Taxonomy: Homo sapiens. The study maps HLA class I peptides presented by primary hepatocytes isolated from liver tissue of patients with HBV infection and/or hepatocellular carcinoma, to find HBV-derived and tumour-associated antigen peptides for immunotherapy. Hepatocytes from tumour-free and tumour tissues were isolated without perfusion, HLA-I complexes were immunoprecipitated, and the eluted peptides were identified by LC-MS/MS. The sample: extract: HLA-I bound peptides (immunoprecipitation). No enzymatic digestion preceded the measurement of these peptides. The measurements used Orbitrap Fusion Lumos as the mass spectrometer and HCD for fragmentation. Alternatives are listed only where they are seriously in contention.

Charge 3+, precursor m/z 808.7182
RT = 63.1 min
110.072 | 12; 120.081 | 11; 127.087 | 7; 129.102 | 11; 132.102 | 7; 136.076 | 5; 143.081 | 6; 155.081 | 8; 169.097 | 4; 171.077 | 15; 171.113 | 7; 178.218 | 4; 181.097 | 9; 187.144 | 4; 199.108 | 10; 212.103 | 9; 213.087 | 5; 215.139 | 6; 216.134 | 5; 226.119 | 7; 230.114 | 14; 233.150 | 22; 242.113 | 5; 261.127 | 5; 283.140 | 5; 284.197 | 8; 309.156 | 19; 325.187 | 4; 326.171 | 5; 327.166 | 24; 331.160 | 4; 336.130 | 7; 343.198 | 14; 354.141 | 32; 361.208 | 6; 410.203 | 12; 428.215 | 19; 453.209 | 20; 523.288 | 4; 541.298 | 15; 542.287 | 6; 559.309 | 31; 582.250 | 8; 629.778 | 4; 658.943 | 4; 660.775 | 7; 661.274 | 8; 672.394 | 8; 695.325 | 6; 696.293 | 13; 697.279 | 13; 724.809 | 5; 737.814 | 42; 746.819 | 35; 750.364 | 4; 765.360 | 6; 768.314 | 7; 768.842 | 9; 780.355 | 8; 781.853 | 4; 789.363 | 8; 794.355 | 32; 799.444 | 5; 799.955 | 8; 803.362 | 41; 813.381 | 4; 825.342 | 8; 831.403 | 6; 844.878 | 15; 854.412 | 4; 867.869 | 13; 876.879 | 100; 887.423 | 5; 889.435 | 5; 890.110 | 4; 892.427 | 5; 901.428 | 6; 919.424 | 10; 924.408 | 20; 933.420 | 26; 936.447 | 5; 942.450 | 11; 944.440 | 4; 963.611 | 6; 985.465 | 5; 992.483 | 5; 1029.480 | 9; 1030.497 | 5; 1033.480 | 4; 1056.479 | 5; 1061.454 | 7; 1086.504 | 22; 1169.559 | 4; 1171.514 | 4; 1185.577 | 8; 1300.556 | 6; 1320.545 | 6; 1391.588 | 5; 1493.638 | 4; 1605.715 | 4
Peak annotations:
imm H	110.072
y1	132.102
internal PT-CO	171.113
internal PT-H2O	181.097
internal PT	199.108
internal TQ-H2O	212.103
y2-H2O	215.139
internal TQ	230.114
y2	233.150
internal LM(ox)	261.127
internal PTQ-H2O	309.156
internal PTQ	327.166
internal TQT	331.160
b3-H2O	336.130
y3-H2O	343.198
b3	354.141
y3	361.208
internal PTQT	428.215
b4	453.209
y5-H2O	541.298
y5-NH3	542.287
y5	559.309
b5	582.250
b13²⁺	660.775
b13²⁺ M+1	661.274
y6	672.394
b14²⁺	696.293
b6	697.279
b15-H2O²⁺	737.814
b15²⁺	746.819
b7	768.314
b16-H2O²⁺	794.355
b16²⁺	803.362
b8	825.342
b17-H2O²⁺	867.869
b17²⁺	876.879
b9	924.408
b18²⁺	933.420
b13	1320.545
b14	1391.588
b16	1605.715
First choice: SEHVEDAGVHSGDATLM(ox)LPTQTI (99%)
Modified residues: oxidation on M17 | Formula: C101H162N28O39S | Mass error: +2.2 ppm | Explained intensity: 64% | Backbone bonds with an ion: 16 of 22 | Observed mass: 2423.133 Da | Order not fixed by the main ion series: S1-H3, H10-D13, P19-T20